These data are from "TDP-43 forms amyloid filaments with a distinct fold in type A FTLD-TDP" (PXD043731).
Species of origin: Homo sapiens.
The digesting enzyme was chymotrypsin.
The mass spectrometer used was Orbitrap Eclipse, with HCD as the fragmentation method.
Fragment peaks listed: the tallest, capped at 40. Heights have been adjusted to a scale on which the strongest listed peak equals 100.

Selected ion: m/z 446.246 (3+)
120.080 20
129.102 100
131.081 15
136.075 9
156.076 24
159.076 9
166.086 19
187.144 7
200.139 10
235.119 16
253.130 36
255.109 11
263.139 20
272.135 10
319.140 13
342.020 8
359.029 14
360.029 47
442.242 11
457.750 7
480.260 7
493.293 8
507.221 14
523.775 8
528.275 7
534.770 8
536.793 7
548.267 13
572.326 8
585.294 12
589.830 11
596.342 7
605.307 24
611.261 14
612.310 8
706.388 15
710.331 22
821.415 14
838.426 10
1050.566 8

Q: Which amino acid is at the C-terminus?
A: Phenylalanine, i.e. F.

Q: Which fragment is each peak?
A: 166.086 y1 +F; 706.388 y6; 821.415 y7 +D; 1050.566 y9 +TK; 589.830 y10²⁺ +K; 159.076 b2 +SA; 536.793 b10²⁺; 528.275 b10-NH3²⁺; 131.081 a2; 120.080 Imm-F

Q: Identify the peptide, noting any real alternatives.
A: SAKTKDGVREVF
Est. probability: 99%
Next best: none

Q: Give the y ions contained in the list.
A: y1, y6, y7, y9 and y10.

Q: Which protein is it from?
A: Transforming protein RhoA (RHOA, P61586), residues 160 to 171.